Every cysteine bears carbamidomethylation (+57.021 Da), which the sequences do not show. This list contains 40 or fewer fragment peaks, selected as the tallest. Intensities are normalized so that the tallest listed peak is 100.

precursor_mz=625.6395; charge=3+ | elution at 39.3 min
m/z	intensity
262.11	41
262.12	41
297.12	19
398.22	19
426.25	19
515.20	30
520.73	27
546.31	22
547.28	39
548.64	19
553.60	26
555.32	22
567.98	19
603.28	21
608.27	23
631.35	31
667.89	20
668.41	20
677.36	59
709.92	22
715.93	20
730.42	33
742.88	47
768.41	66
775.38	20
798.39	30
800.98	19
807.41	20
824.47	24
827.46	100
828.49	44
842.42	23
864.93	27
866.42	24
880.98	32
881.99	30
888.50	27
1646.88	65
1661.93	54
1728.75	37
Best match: FNEMEFHLPVENQLK
Confidence in the match: 90%
Alternatives: none in contention
Modifications: none | Matched intensity: 30% | Protein match: FAD-linked oxidoreductase (CCNA_01277, A0A0H3C651) | Residues: 335-349 | Neutral mass: 1873.897 Da
Peak identities:
262.12,b2+
398.22,internal FHL
631.35,y5+
677.36,y11++
730.42,y6+
742.88,y12++
798.39,y13-H2O++
807.41,y13++
827.46,y7+

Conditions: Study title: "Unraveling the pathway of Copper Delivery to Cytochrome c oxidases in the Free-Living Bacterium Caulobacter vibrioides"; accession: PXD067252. Derived from Caulobacter vibrioides NA1000. Recorded for this sample: strain: NA1000; material: whole cells. The enzyme used for digestion was trypsin. Measured on timsTOF Pro.